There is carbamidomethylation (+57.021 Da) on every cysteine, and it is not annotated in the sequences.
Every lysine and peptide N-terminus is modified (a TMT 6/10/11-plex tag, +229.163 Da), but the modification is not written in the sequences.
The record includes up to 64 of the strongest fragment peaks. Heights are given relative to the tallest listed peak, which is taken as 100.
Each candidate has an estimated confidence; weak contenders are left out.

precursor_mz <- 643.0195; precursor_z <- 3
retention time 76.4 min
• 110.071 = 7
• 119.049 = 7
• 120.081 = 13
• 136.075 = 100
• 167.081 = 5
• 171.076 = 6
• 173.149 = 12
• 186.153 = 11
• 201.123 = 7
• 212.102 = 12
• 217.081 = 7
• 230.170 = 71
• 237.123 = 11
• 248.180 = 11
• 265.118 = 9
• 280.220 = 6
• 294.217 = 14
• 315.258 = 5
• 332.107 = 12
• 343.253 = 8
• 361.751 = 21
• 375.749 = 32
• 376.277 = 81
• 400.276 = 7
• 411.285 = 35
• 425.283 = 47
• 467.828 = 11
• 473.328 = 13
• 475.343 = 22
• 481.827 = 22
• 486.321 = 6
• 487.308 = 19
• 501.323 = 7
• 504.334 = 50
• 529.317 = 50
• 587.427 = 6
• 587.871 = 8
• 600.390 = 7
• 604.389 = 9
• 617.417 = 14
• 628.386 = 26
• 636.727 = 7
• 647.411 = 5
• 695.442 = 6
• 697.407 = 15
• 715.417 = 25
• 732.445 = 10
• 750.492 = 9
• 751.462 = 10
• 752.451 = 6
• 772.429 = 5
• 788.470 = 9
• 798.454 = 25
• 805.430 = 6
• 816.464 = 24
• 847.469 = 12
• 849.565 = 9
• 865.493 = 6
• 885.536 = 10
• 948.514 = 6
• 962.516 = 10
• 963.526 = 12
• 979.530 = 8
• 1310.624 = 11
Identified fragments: 376.28: y1 +K; 504.33: y2 +Q; 617.42: y3 +L; 732.45: y4 +D; 847.47: y5 +D; 948.51: y6 +T; 343.25: b1 +L; 400.28: b2 +G; 529.32: b3 +E; 628.39: b4 +V; 715.42: b5 +S; 816.46: b6 +T; 979.53: b7 +Y; 1310.62: b10 +TDD; 486.32: y2-H2O; 487.31: y2-NH3; 600.39: y3-NH3; 697.41: b5-H2O; 798.45: b6-H2O; 315.26: a1; 501.32: a3; 788.47: a6; 217.08: int(TD); 237.12: int(TY-CO); 265.12: int(TY); 332.11: int(TDD); 136.08: immonium Y; 230.17: cleaved tag
Proposed sequence: LGEVSTYTDDLQK
How sure: 0.99
PTMs: only the fixed ones; Chemical formula: C79[13C]8H141N17[15N]2O29; Mass error: +0.8 ppm; Explained intensity: 59%; Bond coverage: 12 of 12; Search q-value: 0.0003; Organism: Bos taurus; Observed mass: 1926.037 Da

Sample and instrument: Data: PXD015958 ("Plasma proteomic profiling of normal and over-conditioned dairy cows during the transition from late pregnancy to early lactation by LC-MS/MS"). Species sampled: Bos taurus. Recorded for this sample: strain: Holstein; material: blood plasma. The protease here was trypsin. Recorded on Q Exactive Plus.